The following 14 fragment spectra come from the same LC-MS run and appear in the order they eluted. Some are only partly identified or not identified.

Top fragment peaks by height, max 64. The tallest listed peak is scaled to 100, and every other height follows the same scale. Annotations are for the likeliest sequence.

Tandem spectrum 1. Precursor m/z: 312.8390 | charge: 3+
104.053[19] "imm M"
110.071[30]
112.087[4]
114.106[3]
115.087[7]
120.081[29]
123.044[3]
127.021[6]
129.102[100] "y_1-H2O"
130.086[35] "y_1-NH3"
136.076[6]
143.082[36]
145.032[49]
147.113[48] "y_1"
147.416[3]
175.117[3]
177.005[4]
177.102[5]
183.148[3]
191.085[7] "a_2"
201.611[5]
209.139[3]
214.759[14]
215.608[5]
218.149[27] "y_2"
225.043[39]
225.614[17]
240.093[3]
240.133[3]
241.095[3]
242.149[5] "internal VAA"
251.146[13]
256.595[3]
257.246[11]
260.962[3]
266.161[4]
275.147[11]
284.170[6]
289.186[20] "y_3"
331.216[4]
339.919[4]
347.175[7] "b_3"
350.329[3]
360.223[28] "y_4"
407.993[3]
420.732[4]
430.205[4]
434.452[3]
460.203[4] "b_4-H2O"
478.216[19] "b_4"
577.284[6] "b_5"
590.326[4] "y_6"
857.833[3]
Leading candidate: SMKMVAAAK (very high, 99%)
Molecular formula: C39H73N11O11S2
Protein match: ATP synthase F(1) complex subunit gamma, mitochondrial (Atp5f1c, Q91VR2)
Protein positions: 47-55
Order not fixed by the main ion series: S1-K3

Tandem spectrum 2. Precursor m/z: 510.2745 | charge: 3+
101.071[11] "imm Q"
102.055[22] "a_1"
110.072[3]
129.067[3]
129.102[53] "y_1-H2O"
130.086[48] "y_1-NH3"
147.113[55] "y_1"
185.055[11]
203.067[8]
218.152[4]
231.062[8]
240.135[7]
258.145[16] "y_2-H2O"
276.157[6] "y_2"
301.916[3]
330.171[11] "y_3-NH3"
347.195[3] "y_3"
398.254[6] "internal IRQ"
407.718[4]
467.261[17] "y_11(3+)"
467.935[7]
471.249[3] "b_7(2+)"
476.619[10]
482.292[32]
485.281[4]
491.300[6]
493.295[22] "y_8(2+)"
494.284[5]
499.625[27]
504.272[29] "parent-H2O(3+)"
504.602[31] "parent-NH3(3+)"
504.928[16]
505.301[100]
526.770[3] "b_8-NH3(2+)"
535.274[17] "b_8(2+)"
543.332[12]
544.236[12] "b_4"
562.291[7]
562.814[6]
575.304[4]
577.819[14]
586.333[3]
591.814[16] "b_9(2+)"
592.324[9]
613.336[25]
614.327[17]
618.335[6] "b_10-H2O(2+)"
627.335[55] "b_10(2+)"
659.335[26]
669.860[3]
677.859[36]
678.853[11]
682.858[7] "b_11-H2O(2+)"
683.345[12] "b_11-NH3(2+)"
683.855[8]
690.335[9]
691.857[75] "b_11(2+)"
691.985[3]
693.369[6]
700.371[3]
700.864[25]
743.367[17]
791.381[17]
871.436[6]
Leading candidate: EEREIRQQLAEK (very high, 99%)
Molecular formula: C63H109N21O23
Protein match: Splicing factor 3B subunit 1 (Sf3b1, Q99NB9)
Protein positions: 164-175
Order not fixed by the main ion series: E2-E4, I5-Q7

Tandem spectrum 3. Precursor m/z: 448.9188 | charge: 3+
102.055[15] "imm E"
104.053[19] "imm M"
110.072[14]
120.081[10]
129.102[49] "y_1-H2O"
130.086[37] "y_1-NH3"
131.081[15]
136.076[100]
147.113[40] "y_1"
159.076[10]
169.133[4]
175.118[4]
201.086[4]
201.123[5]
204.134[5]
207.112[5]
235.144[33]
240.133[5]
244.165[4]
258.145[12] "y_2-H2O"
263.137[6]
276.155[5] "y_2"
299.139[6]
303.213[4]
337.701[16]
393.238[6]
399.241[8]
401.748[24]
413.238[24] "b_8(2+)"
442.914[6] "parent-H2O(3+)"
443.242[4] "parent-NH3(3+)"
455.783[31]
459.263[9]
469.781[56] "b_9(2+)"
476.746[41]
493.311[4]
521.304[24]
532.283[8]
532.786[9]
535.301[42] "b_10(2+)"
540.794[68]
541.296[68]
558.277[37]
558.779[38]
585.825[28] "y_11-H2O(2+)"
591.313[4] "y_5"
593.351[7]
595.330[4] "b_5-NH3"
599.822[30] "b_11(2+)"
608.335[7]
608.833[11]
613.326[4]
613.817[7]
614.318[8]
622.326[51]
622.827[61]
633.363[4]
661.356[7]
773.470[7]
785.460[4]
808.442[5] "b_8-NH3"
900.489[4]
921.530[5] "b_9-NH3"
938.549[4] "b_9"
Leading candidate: RAERVAAALMEK (high, 90%)
Molecular formula: C56H101N19O17S
Protein match: Disco-interacting protein 2 homolog A (Dip2a, Q8BWT5)
Protein positions: 977-988
Order not fixed by the main ion series: R1-A7

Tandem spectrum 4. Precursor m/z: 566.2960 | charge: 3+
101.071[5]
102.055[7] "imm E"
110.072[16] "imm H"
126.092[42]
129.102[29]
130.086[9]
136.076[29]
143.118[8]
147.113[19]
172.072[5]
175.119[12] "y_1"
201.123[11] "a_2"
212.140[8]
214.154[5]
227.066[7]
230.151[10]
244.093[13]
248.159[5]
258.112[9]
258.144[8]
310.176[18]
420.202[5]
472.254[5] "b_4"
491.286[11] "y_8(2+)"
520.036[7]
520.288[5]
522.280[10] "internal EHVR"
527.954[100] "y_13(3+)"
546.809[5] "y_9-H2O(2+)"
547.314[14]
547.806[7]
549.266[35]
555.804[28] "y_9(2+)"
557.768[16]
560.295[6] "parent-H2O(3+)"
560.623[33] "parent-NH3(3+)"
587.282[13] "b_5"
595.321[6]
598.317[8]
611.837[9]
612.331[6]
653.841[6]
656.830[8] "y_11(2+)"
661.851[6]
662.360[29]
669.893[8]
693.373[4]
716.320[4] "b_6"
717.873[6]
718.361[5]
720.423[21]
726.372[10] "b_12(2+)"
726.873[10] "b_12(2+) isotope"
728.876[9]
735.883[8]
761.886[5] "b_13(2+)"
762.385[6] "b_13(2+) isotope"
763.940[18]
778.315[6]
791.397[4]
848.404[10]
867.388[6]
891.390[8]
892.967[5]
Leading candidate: DLRSDEHVRTELAR (high, 90%)
Molecular formula: C69H117N25O25
Protein match: Rho-related GTP-binding protein RhoB (Rhob, P62746)
Protein positions: 120-133
Order not fixed by the main ion series: L2-R3, H7-L12

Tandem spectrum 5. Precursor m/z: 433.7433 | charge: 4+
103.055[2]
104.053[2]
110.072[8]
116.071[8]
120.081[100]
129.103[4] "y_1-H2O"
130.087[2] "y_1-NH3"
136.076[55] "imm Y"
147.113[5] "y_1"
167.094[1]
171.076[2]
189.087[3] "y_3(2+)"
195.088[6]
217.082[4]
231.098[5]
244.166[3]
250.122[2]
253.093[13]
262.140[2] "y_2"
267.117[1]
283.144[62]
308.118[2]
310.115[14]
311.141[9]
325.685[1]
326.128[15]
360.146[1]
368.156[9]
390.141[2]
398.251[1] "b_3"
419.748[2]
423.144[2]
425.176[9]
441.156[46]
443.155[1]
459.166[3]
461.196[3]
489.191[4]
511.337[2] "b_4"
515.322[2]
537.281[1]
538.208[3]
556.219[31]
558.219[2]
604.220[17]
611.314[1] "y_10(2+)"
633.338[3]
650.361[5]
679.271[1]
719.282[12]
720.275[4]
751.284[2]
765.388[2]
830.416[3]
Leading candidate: QRLIYQGRVLQDDK (high, 90%)
Molecular formula: C75H126N24O23
Protein match: Large proline-rich protein BAG6 (Bag6, Q9Z1R2)
Protein positions: 57-70
Order not fixed by the main ion series: Q1-L3, Y5-Q11

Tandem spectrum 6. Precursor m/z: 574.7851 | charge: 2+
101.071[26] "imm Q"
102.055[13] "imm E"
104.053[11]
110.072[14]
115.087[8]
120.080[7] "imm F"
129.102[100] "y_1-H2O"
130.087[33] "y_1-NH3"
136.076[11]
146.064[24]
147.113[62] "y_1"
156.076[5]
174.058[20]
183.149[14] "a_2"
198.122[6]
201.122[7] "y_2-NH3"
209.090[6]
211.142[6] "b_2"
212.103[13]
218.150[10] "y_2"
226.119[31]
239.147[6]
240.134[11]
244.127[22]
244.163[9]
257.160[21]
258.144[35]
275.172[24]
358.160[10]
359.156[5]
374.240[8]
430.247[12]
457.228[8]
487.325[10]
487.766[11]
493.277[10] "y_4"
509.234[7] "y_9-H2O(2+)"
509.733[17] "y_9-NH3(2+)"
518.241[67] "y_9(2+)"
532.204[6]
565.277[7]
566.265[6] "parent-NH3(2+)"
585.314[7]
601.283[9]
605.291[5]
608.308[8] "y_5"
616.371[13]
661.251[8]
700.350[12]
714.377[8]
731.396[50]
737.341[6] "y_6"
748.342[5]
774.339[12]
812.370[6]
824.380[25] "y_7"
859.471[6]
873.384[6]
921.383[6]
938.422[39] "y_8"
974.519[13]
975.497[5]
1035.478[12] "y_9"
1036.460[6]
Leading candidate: LPNSEDFQAK (very high, 99%)
Molecular formula: C50H77N13O18
Order not fixed by the main ion series: F7-Q8

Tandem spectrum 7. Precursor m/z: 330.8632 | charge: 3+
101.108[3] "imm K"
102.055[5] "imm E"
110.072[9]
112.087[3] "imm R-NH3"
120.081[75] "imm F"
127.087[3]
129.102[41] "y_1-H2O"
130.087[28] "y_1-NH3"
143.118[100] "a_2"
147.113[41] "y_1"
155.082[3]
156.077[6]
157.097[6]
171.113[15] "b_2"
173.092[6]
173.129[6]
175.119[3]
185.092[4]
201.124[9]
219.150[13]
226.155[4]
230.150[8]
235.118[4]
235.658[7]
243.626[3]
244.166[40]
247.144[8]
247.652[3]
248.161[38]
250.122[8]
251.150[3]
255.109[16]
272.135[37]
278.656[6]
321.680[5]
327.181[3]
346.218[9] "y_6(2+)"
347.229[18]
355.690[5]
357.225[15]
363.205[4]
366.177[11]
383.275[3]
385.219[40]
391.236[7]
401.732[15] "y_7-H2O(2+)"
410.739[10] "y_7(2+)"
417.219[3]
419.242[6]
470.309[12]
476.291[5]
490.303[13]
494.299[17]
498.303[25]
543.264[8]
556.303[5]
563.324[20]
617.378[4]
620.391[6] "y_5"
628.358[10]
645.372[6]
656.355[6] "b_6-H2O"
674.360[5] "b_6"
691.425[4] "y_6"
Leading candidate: GLEAFRGLK (high, 85%); TVRIWSTK (very low, 10%)
Another sequence also explains some of the peaks.
Molecular formula: C45H75N13O12
Protein match: Hydroxymethylglutaryl-CoA synthase, mitochondrial (Hmgcs2, P54869)
Protein positions: 334-342
Order not fixed by the main ion series: G1-L2, F5-R6, G7-L8

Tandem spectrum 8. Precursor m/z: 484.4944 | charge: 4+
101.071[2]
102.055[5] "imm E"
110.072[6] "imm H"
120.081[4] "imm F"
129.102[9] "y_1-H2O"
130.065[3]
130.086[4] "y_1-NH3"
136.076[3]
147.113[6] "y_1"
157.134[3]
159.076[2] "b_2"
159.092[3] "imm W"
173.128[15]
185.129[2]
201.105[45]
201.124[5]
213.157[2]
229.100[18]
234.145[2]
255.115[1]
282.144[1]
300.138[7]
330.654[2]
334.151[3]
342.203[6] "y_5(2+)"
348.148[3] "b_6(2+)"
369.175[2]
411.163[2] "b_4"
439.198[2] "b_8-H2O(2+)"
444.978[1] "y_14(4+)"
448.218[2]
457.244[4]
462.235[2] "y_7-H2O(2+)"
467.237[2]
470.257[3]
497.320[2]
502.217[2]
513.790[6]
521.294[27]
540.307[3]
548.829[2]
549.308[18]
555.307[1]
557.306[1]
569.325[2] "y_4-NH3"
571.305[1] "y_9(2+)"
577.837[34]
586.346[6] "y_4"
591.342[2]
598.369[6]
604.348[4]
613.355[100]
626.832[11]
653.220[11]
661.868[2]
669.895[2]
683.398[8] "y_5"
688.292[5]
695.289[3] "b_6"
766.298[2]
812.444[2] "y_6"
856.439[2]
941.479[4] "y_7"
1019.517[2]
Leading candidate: ASHDFHVTVEEPPRWK (high, 90%)
Molecular formula: C88H127N25O25
Protein match: Neural cell adhesion molecule L1-like protein (Chl1, P70232)
Protein positions: 319-334
Order not fixed by the main ion series: A1-S2, H3-D4, F5-H6, T8-V9, P13-W15

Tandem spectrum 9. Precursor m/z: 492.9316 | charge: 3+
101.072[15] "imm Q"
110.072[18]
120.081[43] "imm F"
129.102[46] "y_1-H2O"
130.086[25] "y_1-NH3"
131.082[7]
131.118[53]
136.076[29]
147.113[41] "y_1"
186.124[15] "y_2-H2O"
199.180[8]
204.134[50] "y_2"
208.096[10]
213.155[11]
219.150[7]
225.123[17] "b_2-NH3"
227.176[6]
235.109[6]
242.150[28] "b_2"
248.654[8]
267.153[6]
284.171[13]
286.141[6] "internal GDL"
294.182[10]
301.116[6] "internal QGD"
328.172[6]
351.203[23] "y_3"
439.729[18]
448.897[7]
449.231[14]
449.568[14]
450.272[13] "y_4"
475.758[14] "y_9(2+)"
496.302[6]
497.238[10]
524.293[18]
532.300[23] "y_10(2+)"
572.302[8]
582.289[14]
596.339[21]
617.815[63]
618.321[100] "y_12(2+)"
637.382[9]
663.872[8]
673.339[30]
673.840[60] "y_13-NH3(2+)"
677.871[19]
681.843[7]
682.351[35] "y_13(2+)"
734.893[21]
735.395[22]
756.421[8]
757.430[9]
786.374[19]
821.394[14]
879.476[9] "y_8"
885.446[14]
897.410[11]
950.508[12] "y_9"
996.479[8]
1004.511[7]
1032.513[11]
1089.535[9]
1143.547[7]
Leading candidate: IQGDLAGRTDVFGK (very high, 99%)
Molecular formula: C64H105N19O21
Protein match: Junctional adhesion molecule C (Jam3, Q9D8B7)
Protein positions: 84-97
Order not fixed by the main ion series: G3-D4, G7-D10

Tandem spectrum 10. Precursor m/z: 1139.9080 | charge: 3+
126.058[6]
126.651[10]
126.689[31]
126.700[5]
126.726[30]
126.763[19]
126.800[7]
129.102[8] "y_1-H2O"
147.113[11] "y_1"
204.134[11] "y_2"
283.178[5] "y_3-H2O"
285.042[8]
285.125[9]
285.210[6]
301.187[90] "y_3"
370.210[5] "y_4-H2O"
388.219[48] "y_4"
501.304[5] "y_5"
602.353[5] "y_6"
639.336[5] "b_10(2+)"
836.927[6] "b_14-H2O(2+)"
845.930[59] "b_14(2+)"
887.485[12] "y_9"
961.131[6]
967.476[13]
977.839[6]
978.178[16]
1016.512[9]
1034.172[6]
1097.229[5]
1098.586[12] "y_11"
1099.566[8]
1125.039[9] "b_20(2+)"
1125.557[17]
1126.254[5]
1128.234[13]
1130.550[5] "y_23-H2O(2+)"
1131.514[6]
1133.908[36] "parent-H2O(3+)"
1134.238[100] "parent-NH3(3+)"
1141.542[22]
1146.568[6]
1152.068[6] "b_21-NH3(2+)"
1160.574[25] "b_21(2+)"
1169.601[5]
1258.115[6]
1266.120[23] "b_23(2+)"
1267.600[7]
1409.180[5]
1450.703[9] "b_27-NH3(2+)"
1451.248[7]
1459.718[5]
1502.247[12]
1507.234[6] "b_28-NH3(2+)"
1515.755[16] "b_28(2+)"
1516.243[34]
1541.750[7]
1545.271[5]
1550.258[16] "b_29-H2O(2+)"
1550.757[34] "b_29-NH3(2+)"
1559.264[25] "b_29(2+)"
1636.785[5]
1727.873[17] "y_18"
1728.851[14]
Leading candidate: ELEDLVRREHANIDAQSGSQAPNPSTTISPGK (high, 90%)
Molecular formula: C142H233N45O53
Protein match: NAD-dependent protein deacetylase sirtuin-2 (Sirt2, Q8VDQ8)
Protein positions: 340-371
Order not fixed by the main ion series: E1-H10, A11-D14, A15-Q20, P22-N23, P24-T26

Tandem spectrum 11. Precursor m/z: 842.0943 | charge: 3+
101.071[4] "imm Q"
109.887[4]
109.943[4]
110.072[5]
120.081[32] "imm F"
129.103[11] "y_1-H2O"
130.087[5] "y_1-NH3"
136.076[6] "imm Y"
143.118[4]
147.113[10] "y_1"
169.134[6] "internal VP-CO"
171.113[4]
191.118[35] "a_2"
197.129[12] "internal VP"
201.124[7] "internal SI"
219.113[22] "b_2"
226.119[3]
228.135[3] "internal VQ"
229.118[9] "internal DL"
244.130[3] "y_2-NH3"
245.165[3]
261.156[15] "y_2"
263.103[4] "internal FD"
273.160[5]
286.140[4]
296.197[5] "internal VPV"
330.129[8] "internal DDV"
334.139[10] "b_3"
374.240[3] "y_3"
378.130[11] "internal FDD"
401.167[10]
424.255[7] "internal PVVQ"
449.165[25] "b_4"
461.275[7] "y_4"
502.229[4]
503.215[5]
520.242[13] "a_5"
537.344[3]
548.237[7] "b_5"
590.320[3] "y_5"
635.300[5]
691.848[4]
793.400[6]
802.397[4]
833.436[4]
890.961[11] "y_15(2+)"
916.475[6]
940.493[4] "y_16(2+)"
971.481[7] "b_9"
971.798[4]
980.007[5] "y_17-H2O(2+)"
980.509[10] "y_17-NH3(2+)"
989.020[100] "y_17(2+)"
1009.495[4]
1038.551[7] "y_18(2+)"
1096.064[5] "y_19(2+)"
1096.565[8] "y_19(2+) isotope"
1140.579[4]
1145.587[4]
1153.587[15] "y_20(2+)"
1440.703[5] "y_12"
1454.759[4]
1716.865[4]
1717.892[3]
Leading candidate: AFDDVPVVQIYSSRDLEESINK (very high, 99%)
Molecular formula: C111H174N28O39
Protein match: CLIP-associating protein 1 (Clasp1, Q80TV8)
Protein positions: 305-326
Order not fixed by the main ion series: A1-F2, V8-Q9, Y11-E17

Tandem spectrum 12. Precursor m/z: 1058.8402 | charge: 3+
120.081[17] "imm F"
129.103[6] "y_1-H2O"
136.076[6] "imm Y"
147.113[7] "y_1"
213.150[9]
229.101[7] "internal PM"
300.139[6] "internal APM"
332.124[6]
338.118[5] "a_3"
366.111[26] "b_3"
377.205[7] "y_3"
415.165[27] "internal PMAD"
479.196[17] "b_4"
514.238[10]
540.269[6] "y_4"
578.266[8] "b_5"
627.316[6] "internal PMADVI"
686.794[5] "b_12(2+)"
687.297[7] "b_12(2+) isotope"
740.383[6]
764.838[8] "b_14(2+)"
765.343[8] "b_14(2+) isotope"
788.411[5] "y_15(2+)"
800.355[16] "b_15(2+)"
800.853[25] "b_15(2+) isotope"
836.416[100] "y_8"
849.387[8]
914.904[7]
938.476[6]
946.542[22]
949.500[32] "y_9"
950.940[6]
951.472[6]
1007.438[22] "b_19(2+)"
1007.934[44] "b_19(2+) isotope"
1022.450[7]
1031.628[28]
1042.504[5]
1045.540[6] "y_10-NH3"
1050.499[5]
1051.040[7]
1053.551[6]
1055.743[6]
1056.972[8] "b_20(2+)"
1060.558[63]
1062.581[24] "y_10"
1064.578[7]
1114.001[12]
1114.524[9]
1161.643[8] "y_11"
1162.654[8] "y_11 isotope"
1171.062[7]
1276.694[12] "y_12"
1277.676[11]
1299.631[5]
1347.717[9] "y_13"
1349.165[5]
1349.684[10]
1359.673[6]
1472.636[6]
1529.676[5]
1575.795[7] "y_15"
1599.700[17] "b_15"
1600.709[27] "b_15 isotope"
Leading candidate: DCFIVYQGHHGDVGAPMADVILPGAAYTEK (very high, 99%)
Molecular formula: C142H212N36O43S2
Protein match: NADH-ubiquinone oxidoreductase 75 kDa subunit, mitochondrial (Ndufs1, Q91VD9)
Protein positions: 563-592
Order not fixed by the main ion series: D1-F3, Y6-D12, V13-G14, P16-M17, P23-A26, T28-E29

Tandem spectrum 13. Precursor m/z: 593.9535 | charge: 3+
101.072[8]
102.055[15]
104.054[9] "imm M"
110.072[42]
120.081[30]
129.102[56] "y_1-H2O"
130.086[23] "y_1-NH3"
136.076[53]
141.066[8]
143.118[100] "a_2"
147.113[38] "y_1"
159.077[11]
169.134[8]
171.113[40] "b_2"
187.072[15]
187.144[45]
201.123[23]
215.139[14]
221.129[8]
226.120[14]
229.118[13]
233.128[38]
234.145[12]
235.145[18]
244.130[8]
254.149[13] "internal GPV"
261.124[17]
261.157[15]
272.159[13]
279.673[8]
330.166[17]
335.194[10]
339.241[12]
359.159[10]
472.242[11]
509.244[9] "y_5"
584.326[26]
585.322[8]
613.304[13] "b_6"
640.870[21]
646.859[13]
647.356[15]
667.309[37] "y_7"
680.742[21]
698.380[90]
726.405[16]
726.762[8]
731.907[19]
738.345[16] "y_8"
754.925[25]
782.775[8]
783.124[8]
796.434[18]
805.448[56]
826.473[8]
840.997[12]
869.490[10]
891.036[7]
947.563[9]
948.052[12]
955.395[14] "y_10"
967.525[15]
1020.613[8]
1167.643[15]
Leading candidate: LGPVDMLVNCAGTSMSGK (high, 90%)
Molecular formula: C73H126N20O25S3
Protein match: 3-ketodihydrosphingosine reductase (Kdsr, Q6GV12)
Protein positions: 112-129
Order not fixed by the main ion series: L1-G2, P3-M6, L7-V8, N9-C10, G12-T13, S14-G17

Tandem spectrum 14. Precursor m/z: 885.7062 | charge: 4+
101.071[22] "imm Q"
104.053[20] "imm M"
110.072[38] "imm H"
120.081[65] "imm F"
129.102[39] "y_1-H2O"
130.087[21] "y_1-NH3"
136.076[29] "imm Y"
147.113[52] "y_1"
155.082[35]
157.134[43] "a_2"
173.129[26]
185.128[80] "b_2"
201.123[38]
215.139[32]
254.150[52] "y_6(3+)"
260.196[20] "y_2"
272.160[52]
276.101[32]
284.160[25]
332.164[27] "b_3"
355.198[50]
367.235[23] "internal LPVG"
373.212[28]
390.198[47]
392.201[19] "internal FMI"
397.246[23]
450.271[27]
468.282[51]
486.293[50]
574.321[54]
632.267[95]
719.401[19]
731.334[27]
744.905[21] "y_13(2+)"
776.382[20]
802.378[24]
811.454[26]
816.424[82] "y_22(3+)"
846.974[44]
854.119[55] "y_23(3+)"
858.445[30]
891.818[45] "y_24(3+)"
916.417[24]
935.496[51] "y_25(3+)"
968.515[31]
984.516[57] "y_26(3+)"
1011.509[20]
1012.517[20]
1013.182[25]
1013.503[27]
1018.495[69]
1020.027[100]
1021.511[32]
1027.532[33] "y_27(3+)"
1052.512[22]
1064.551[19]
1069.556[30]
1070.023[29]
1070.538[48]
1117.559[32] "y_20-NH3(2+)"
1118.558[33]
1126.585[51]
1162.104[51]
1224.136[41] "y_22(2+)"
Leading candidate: LAM[+15.9949]QEFMILPVGAESFRDAMRLGAEVYHTLK (moderate, 80%); LAMQEFM[+15.9949]ILPVGAESFRDAMRLGAEVYHTLK (very low, 10%)
The site of the modification is ambiguous.
Protein match: Gamma-enolase (Eno2, P17183)
Protein positions: 163-193

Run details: The sample analysed here came from Mus musculus. Recorded for this sample: strain: C57BL/10J; extract: SDS lysate, MED FASP LysC and trypsin digest. The proteins underwent trypsin digestion. Mass spectrometer: Q Exactive HF. Fragmentation method: HCD.